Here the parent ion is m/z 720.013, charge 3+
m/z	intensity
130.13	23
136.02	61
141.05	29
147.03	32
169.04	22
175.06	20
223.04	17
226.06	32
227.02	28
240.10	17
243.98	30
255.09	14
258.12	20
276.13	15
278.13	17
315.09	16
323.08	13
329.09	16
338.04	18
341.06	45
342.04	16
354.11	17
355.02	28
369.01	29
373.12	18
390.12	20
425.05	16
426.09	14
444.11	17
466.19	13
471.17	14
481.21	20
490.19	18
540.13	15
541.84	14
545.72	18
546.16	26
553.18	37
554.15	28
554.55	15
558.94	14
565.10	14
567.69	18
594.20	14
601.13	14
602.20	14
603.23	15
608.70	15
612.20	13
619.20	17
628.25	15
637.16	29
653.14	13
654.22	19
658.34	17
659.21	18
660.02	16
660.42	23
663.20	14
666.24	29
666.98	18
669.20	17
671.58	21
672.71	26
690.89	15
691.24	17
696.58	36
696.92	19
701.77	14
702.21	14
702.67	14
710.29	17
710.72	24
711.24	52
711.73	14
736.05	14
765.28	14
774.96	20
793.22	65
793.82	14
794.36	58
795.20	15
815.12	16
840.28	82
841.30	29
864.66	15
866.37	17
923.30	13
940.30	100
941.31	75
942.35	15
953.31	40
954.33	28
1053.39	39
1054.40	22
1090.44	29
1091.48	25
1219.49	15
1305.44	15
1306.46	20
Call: APQDQAEISQHIC[Propionamide]IYNEK, probability 75%; something else, probability 25%
Measured neutral mass: 2157.017 Da
Labelled peaks: 147.03 y1; 276.13 y2; 390.12 y3; 553.18 y4; 666.24 y5; 840.28 y6; 953.31 y7; 1090.44 y8; 545.72 y8^2+; 1305.44 y10; 653.14 y10^2+; 710.29 y11^2+; 696.58 y17^3+; 169.04 b2; 540.13 b5; 940.30 b9; 603.23 b11^2+; 373.12 y3-NH3; 141.05 a2; 594.20 b6-NH3 or b11-H2O^2+; 136.02 imm Y; 841.30 y6 iso1; 941.31 b9 iso1; 954.33 y7 iso1; 1091.48 y8 iso1

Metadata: Sample origin: Trichodesmium erythraeum IMS101. Recorded for this sample: strain: IMS101. Digest: trypsin. MS used: Orbitrap Fusion. MS2 resolution: low (0.5 m/z tolerance).